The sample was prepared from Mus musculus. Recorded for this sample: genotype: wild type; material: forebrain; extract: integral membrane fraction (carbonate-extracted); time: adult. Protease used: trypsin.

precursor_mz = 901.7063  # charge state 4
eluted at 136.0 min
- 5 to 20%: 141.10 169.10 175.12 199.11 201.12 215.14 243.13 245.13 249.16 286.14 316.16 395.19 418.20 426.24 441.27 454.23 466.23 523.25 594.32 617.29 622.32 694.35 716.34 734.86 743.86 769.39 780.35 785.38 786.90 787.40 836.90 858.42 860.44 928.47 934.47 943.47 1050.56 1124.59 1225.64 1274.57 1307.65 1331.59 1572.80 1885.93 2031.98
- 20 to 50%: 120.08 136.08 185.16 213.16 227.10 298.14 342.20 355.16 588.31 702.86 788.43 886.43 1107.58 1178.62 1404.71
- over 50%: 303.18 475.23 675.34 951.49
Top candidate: VLEVDSERPVTC[+57.0215]TLDGLFPAPEAGVYLSLGDQR (very high)
Mods: carbamidomethylation on C12 | Chemical formula: C158H251N41O53S | Calculated mass: 3602.7927 Da | Error: +1.0 ppm | Order not fixed by the main ion series: V1-L2, D5-R8, P9-V10, C12-T13, L14-G16, P19-A20
Fragment matches: 120.08: imm F; 136.08: imm Y; 141.10: PA-CO internal; 169.10: PA internal; 175.12: y1; 185.16: a2; 199.11: PE-CO internal; 201.12: VT internal; 213.16: b2; 215.14: TL internal; 227.10: PE internal; 243.13: LE internal; 245.13: FP internal; 286.14: LDG internal; 298.14: APE internal; 303.18: y2; 316.16: FPA internal; 342.20: b3; 355.16: PEAG internal; 395.19: PAPE internal; 418.20: y3; 441.27: b4; 454.23: PEAGV internal; 466.23: PAPEA internal; 475.23: y4; 523.25: PAPEAG internal; 588.31: y5; 617.29: PEAGVY internal; 675.34: y6; 694.35: y13-NH3^2; 702.86: y13^2; 734.86: b13-H2O^2; 743.86: b13^2; 786.90: y15^2; 787.40: y15^2 M+1; 788.43: y7; 860.44: y16^2; 886.43: b16^2; 928.47: b8; 934.47: y8-NH3; 951.49: y8; 1050.56: y9; 1107.58: y10; 1124.59: b10; 1178.62: y11; 1225.64: b11; 1307.65: y12; 1404.71: y13; 1572.80: y15